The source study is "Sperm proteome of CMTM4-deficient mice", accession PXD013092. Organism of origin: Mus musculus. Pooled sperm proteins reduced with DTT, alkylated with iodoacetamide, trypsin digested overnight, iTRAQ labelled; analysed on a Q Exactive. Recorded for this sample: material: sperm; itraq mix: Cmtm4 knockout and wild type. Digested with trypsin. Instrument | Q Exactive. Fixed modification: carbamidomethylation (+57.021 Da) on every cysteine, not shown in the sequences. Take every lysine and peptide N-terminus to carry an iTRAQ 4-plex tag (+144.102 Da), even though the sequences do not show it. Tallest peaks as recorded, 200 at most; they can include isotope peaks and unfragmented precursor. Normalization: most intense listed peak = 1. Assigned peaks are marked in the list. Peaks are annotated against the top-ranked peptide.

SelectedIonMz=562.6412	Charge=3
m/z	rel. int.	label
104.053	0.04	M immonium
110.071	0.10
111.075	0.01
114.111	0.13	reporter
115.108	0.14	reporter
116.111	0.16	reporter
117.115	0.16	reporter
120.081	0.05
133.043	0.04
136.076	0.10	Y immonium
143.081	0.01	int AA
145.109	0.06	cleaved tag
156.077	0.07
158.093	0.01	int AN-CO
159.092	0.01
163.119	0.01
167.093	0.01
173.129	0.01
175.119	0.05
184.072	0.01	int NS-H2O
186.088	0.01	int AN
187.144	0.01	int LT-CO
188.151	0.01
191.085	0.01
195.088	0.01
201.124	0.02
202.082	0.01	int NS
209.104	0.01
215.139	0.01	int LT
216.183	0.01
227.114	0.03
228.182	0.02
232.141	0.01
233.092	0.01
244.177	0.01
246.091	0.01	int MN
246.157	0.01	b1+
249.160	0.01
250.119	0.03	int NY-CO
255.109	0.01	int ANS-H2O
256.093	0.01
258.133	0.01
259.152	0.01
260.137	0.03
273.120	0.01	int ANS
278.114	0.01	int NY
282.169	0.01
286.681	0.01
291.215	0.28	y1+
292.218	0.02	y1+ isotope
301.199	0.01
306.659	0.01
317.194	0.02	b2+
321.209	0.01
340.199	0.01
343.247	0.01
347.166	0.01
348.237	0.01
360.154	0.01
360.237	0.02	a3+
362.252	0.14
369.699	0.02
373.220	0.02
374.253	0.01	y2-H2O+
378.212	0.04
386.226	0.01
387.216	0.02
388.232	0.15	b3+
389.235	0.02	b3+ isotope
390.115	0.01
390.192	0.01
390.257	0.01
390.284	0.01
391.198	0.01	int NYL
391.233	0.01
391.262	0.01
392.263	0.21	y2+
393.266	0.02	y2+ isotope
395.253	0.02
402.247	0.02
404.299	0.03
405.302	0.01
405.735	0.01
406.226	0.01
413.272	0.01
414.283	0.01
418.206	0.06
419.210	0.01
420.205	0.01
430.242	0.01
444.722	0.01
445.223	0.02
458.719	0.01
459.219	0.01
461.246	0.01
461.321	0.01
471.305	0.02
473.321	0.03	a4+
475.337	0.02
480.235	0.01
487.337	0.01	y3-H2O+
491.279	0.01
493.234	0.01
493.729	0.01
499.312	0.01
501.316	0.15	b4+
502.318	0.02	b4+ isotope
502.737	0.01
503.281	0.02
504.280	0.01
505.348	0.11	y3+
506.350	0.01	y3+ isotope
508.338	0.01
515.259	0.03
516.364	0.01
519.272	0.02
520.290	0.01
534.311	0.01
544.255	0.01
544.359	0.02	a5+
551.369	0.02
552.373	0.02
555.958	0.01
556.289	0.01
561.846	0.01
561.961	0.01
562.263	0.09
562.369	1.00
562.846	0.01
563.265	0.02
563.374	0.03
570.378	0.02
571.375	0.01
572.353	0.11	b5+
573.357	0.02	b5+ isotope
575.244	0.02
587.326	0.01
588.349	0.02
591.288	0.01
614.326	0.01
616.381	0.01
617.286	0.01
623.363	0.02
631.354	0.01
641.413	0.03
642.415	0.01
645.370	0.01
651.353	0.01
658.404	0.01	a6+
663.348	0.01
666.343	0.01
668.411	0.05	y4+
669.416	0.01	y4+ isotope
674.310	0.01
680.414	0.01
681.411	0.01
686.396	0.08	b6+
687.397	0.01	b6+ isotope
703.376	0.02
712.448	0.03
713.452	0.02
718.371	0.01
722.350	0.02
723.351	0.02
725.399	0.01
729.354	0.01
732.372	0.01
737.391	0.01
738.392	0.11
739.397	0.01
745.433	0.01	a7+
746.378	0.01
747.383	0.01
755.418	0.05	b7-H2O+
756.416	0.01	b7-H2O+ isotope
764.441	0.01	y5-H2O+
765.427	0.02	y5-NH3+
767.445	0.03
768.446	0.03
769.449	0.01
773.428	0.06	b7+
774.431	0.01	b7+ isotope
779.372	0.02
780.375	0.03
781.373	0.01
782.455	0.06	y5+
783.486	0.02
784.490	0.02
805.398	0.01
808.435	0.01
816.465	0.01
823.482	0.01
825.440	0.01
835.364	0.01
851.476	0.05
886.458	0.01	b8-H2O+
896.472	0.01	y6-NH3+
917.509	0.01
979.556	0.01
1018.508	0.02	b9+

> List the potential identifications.
TAAIANSMNYLTK (0.99)